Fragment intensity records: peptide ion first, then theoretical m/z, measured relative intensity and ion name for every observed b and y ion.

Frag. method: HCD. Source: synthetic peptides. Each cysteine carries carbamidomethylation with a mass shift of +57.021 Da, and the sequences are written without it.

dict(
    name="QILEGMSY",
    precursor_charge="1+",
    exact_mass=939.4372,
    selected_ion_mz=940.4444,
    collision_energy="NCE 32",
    ions=[(182.081,90,"y(1)"),(242.150,1000,"b(2)"),(269.113,660,"y(2)"),(355.234,360,"b(3)"),(400.154,80,"y(3)"),(457.175,40,"y(4)"),(484.277,180,"b(4)"),(541.298,150,"b(5)"),(586.218,80,"y(5)"),(672.339,110,"b(6)"),(699.302,110,"y(6)"),(759.371,80,"b(7)")]
)

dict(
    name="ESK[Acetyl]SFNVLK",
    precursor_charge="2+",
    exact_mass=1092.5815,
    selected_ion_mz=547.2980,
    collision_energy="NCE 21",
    ions=[(147.113,300,"y(1)"),(217.082,40,"b(2)"),(260.197,290,"y(2)"),(359.265,90,"y(3)"),(387.187,100,"b(3)"),(439.261,300,"y(7) 2+"),(473.308,250,"y(4)"),(474.219,20,"b(4)"),(482.777,60,"y(8) 2+"),(620.377,340,"y(5)"),(707.409,1000,"y(6)"),(877.514,100,"y(7)"),(947.483,40,"b(8)"),(964.546,20,"y(8)")]
)

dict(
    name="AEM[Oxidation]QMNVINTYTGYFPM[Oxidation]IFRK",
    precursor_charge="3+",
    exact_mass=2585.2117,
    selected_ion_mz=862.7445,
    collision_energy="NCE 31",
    ions=[(147.113,100,"y(1)"),(201.087,390,"b(2)"),(282.187,50,"y(4) 2+"),(303.214,90,"y(2)"),(348.122,320,"b(3)"),(404.231,350,"y(6) 2+"),(450.282,190,"y(3)"),(476.181,240,"b(4)"),(477.765,180,"y(7) 2+"),(563.366,130,"y(4)"),(587.807,100,"y(9) 2+"),(607.221,170,"b(5)"),(638.331,120,"y(10) 2+"),(710.402,50,"y(5)"),(721.264,110,"b(6)"),(770.387,130,"y(12) 2+"),(807.455,1000,"y(6)"),(820.333,270,"b(7)"),(827.408,220,"y(13) 2+"),(883.950,220,"y(14) 2+"),(933.485,60,"y(15) 2+"),(954.523,420,"y(7)"),(990.506,150,"y(16) 2+"),(1056.026,130,"y(17) 2+"),(1117.586,170,"y(8)"),(1120.056,60,"y(18) 2+"),(1174.608,610,"y(9)"),(1275.655,570,"y(10)"),(1438.719,190,"y(11)"),(1539.766,80,"y(12)"),(1653.809,180,"y(13)")]
)